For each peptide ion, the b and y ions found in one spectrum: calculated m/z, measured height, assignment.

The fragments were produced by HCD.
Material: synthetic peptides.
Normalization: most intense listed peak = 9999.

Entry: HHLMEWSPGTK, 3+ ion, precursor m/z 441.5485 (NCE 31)
147.113|903 <y1>;
194.608|180 <b3 2+>;
201.621|1631 <y4 2+>;
245.137|372 <y5 2+>;
248.160|1312 <y2>;
260.128|244 <b4 2+>;
275.125|5073 <b2>;
305.182|1844 <y3>;
324.650|807 <b5 2+>;
338.177|69 <y6 2+>;
388.209|4760 <b3>;
402.235|9999 <y4>;
417.689|384 <b6 2+>;
461.205|446 <b7 2+>;
489.267|4567 <y5>;
519.250|1902 <b4>;
648.292|3589 <b5>;
675.346|2020 <y6>;
804.389|1406 <y7>;
834.372|417 <b6>;
921.404|113 <b7>;
935.429|101 <y8>

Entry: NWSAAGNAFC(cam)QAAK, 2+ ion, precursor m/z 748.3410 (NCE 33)
147.113|1343 <y1>;
218.150|1190 <y2>;
289.187|1368 <y3>;
301.130|9999 <b2>;
388.162|1983 <b3>;
417.246|1704 <y4>;
459.199|435 <b4>;
483.727|77 <y9 2+>;
519.245|81 <y10 2+>;
530.236|549 <b5>;
577.276|3701 <y5>;
587.257|175 <b6>;
701.300|134 <b7>;
724.345|3183 <y6>;
772.337|188 <b8>;
795.382|2304 <y7>;
909.425|1645 <y8>;
966.446|6786 <y9>;
1037.483|5239 <y10>;
1108.520|4428 <y11>;
1195.552|7978 <y12>

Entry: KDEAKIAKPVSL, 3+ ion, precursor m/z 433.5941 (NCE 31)
132.102|9999 <y1>;
219.134|8898 <y2>;
244.129|2182 <b2>;
343.198|669 <b6 2+>;
364.239|384 <y7 2+>;
373.172|1583 <b3>;
415.255|9238 <y4>;
442.764|1647 <b8 2+>;
444.209|3891 <b4>;
491.290|1049 <b9 2+>;
540.824|1251 <b10 2+>;
543.350|2691 <y5>;
572.304|6039 <b5>;
584.340|1097 <b11 2+>;
585.840|1963 <y11 2+>;
614.387|6446 <y6>;
685.388|946 <b6>;
727.471|2658 <y7>;
756.425|2421 <b7>;
884.520|1467 <b8>

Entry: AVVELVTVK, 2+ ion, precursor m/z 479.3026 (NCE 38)
147.113|4853 <y1>;
171.113|9999 <b2>;
246.181|3659 <y2>;
270.181|1065 <b3>;
347.229|9999 <y3>;
394.250|80 <y7 2+>;
399.224|494 <b4>;
446.297|4587 <y4>;
559.381|6196 <y5>;
688.424|6772 <y6>;
787.492|5419 <y7>;
886.561|160 <y8>

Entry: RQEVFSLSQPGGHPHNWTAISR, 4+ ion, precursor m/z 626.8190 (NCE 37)
175.119|1217 <y1>;
257.143|219 <b4 2+>;
262.151|752 <y2>;
285.167|244 <b2>;
330.677|255 <b5 2+>;
374.193|823 <b6 2+>;
375.235|402 <y3>;
414.210|2129 <b3>;
446.272|1061 <y4>;
474.251|526 <b8 2+>;
477.241|662 <y13 3+>;
492.754|1177 <y8 2+>;
513.278|3798 <b4>;
541.281|2092 <y9 2+>;
547.320|1669 <y5>;
609.810|315 <y10 2+>;
615.317|144 <b11 2+>;
638.321|547 <y11 2+>;
660.346|3486 <b5>;
666.831|1442 <y12 2+>;
712.357|285 <b13 2+>;
715.358|8676 <y13 2+>;
733.399|1900 <y6>;
747.378|6650 <b6>;
748.375|2539 <b20 3+>;
777.386|136 <b21 3+>;
822.903|514 <y15 2+>;
847.442|2639 <y7>;
860.462|2107 <b7>;
947.495|1058 <b8>;
984.501|1576 <y8>;
996.495|145 <y18 2+>;
1065.517|308 <b19 2+>;
1075.553|776 <b9>;
1081.554|9999 <y9>;
1332.656|200 <y12>;
1429.708|296 <y13>

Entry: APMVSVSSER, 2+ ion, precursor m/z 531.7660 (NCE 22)
169.097|2112 <b2>;
175.119|252 <y1>;
300.138|2195 <b3>;
304.162|97 <y2>;
391.194|532 <y3>;
399.206|3794 <b4>;
447.721|1420 <y8 2+>;
478.226|2263 <y4>;
486.238|804 <b5>;
496.247|9999 <y9 2+>;
577.294|1838 <y5>;
585.307|434 <b6>;
664.326|9110 <y6>;
672.339|195 <b7>;
763.394|4279 <y7>;
888.413|81 <b9>;
894.435|3899 <y8>;
991.488|211 <y9>

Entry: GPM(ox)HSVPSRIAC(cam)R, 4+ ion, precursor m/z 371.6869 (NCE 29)
155.081|144 <b2>;
175.119|252 <y1>;
220.092|117 <b4 2+>;
263.608|169 <b5 2+>;
287.157|907 <y7 3+>;
302.117|51 <b3>;
313.142|74 <b6 2+>;
338.190|59 <y5 2+>;
381.706|705 <y6 2+>;
394.877|246 <y10 3+>;
406.187|95 <y3>;
430.232|9999 <y7 2+>;
439.176|196 <b4>;
443.889|568 <y11 3+>;
476.240|210 <y12 3+>;
479.766|321 <y8 2+>;
519.271|185 <y4>;
523.282|748 <y9 2+>;
526.208|299 <b5>;
591.812|325 <y10 2+>;
625.276|60 <b6>

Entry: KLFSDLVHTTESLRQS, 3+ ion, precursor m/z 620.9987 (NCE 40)
106.050|290 <y1>;
234.108|395 <y2>;
242.186|1015 <b2>;
389.255|538 <b3>;
390.210|917 <y3>;
470.766|256 <b8 2+>;
503.294|883 <y4>;
529.765|2216 <y9 2+>;
579.299|394 <y10 2+>;
590.326|3498 <y5>;
591.314|1592 <b5>;
693.355|324 <y12 2+>;
704.398|962 <b6>;
719.368|2208 <y6>;
736.871|673 <y13 2+>;
803.466|1092 <b7>;
810.405|991 <y14 2+>;
820.416|5803 <y7>;
866.947|345 <y15 2+>;
921.464|9999 <y8>;
1058.522|6665 <y9>;
1157.591|1681 <y10>;
1270.675|291 <y11>;
1385.702|222 <y12>

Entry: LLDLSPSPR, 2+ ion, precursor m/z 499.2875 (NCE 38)
175.119|2023 <y1>;
227.175|2192 <b2>;
228.632|428 <y4 2+>;
272.172|759 <y2>;
342.202|2981 <b3>;
456.257|4431 <y4>;
543.289|4763 <y5>;
656.373|5336 <y6>;
771.400|9999 <y7>;
884.484|2131 <y8>

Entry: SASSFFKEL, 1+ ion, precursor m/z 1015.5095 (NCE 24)
389.239|2783 <y3>;
480.209|840 <b5>;
536.308|1559 <y4>;
627.277|2084 <b6>;
755.372|3000 <b7>;
770.408|707 <y6>;
857.440|956 <y7>;
884.415|9999 <b8>

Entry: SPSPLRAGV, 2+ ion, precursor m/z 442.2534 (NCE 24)
118.086|315 <y1>;
175.108|272 <y2>;
185.092|7397 <b2>;
246.145|205 <y3>;
258.169|35 <y5 2+>;
272.124|3103 <b3>;
306.695|3593 <y6 2+>;
319.685|66 <b6 2+>;
350.211|5214 <y7 2+>;
355.203|153 <b7 2+>;
369.177|86 <b4>;
383.714|372 <b8 2+>;
398.737|6459 <y8 2+>;
402.246|578 <y4>;
482.261|103 <b5>;
515.330|1359 <y5>;
612.383|9999 <y6>;
638.362|174 <b6>;
699.415|7294 <y7>;
709.399|221 <b7>;
766.421|162 <b8>;
796.468|231 <y8>

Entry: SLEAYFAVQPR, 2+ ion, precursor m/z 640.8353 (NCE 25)
175.119|160 <y1>;
201.123|4785 <b2>;
272.172|3596 <y2>;
330.166|3344 <b3>;
359.206|184 <y6 2+>;
400.230|3457 <y3>;
401.203|3154 <b4>;
440.737|295 <y7 2+>;
499.299|3132 <y4>;
540.777|368 <y9 2+>;
564.266|1446 <b5>;
570.336|5761 <y5>;
597.319|78 <y10 2+>;
711.335|576 <b6>;
717.404|9999 <y6>;
782.372|751 <b7>;
880.468|7250 <y7>;
951.505|5859 <y8>;
1009.499|301 <b9>;
1080.547|4165 <y9>